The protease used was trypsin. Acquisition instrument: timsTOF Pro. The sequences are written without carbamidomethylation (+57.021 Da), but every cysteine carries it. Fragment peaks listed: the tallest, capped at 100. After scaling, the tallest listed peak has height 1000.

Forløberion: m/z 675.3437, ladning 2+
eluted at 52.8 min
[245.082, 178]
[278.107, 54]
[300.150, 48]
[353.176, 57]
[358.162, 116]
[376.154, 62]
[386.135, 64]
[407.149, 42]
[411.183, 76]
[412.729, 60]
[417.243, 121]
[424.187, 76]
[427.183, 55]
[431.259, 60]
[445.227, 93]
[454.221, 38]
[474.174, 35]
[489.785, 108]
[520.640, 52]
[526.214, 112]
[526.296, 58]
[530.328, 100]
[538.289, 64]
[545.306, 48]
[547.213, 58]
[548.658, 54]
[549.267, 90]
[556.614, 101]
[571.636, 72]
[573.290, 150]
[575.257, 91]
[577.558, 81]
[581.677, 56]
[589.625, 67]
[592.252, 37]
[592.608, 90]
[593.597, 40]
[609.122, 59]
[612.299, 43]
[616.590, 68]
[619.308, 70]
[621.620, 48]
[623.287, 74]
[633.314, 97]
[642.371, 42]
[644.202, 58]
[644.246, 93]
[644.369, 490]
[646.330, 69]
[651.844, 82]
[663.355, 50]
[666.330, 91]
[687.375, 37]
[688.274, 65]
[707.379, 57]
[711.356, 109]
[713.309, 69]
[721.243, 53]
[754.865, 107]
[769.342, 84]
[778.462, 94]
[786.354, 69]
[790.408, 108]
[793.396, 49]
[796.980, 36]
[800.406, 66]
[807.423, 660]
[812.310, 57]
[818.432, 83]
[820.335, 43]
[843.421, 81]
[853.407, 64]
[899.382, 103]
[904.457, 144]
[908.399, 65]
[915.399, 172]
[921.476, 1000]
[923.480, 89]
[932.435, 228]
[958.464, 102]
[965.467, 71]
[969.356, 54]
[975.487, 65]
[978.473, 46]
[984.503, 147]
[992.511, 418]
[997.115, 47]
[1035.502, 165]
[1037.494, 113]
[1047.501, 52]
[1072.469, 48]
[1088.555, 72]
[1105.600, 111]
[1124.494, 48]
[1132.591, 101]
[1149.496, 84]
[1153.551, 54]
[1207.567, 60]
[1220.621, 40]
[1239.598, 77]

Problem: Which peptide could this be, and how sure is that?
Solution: EDLANYNIIER
Reliability: 0.90

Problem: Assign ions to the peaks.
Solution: 921.476: y7, 807.423: y6, 644.369: y5, 992.511: y8, 904.457: y7-NH3, 417.243: y3, 358.162: b3, 526.214: b5-NH3, 1105.600: y9, 790.408: y6-NH3, 530.328: y4, 666.330: parent-H2O++, 411.183: b4-H2O, 1088.555: y9-NH3, 975.487: y8-NH3, 820.335: b7, 1220.621: y10

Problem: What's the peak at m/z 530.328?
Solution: m/z 530.328 represents y4, namely the last 4 residues (IIER), charge 1+.

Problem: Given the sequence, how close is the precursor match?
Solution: Referenced to the computed m/z of 675.3384, the error is +7.8 ppm.